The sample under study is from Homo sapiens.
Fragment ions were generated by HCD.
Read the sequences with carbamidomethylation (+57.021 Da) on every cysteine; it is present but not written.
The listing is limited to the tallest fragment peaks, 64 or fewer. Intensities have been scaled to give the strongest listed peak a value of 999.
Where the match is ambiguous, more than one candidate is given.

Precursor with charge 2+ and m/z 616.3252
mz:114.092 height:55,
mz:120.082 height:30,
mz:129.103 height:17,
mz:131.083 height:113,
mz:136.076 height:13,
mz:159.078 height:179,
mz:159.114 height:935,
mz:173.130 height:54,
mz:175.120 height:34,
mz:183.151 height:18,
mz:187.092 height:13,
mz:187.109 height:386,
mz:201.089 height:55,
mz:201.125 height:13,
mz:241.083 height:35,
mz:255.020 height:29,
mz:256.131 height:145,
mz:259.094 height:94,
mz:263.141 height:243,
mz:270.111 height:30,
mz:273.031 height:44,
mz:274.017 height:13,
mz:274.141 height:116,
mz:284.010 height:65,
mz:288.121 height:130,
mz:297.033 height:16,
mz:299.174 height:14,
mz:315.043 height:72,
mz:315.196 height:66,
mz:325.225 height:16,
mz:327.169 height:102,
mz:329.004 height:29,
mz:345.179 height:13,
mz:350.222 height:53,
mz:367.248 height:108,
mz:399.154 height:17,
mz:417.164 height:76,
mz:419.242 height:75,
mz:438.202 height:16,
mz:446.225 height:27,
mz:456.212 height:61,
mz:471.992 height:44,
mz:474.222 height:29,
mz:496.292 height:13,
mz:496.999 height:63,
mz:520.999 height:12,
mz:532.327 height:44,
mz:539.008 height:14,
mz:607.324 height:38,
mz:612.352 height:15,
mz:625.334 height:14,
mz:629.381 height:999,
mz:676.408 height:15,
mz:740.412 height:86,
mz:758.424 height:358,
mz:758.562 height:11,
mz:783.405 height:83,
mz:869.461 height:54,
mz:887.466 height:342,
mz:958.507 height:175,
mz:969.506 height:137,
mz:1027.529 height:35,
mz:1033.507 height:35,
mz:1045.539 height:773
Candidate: SVSAEEPLRPF, probability 99%
Calculated mass: 1230.6245 Da
Intensity explained: 87%
Bond coverage: 8 of 10
Neutral mass: 1230.636 Da
Assigned peaks: y2 263.141, y3 419.242, y4 532.327, y5 629.381, y5++ 315.196, y6 758.424, y7 887.466, y8 958.507, y9 1045.539, b2 187.109, b3 274.141, b4 345.179, b5 474.222, b9 969.506, y5-NH3 612.352, y6-H2O 740.412, y7-H2O 869.461, y9-H2O 1027.529, b3-H2O 256.131, b4-H2O 327.169, b5-H2O 456.212, a2 159.114, a5 446.225, prec-H2O++ 607.324, internal-SA-CO 131.083, internal-SA 159.078, internal-AE 201.089, internal-EE-H2O 241.083, internal-EE 259.094, internal-SAE-H2O 270.111, internal-SAE 288.121, internal-PLR 367.248, internal-SAEE 417.164, internal-EPLR 496.292, imm(F) 120.082